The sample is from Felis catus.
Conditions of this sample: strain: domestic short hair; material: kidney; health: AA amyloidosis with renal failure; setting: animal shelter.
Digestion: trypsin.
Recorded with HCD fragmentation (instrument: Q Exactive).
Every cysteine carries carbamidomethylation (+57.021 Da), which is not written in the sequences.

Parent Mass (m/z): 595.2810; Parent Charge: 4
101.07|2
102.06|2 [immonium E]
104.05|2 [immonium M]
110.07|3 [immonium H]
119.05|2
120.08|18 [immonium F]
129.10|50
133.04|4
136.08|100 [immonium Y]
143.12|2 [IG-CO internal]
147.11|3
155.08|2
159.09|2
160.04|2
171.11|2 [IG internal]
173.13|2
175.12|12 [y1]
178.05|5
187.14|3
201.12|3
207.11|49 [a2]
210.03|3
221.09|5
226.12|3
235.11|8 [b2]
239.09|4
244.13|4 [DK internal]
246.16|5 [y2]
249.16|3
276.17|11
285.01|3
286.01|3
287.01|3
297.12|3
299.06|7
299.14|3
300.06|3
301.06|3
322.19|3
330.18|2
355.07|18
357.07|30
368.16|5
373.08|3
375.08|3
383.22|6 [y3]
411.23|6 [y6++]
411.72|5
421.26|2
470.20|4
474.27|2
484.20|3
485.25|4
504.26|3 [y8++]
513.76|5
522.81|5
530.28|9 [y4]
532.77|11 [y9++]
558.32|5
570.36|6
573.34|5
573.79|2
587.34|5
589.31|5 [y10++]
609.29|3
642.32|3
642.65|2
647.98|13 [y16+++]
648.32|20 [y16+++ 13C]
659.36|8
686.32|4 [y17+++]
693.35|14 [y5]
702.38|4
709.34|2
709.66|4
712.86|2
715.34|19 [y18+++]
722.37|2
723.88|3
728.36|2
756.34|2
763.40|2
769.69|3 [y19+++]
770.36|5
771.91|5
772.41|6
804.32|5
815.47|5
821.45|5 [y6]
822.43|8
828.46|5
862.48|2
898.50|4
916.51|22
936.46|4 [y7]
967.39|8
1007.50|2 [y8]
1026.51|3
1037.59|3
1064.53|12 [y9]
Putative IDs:
  AYSDMREANYIGADKYFHAR	98%
Elemental formula: C105H152N30O32S; Theoretical neutral mass: 2377.0910 Da; Error: +1.7 ppm